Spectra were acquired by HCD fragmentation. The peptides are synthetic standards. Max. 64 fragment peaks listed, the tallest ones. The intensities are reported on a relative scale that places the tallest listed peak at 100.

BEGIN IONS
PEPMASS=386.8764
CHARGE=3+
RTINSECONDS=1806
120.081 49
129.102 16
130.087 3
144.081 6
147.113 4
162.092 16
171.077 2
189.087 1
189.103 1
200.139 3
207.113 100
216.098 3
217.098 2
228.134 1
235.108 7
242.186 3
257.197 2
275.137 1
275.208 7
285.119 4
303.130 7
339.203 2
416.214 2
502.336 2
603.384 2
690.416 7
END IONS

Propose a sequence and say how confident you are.
SFSFSTNLKK
Estimated confidence: confident

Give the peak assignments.
147.113 = y1 | 275.208 = y2 | 502.336 = y4 | 603.384 = y5 | 690.416 = y6 | 235.108 = b2 | 129.102 = y1-H2O | 130.087 = y1-NH3 | 257.197 = y2-H2O | 217.098 = b2-H2O | 207.113 = a2 | 171.077 = internal-ST-H2O | 189.087 = internal-ST | 200.139 = internal-NL-CO | 216.098 = internal-TN | 228.134 = internal-NL | 242.186 = internal-LK | 285.119 = internal-STN-H2O | 303.130 = internal-STN | 416.214 = internal-STNL | 120.081 = immonium F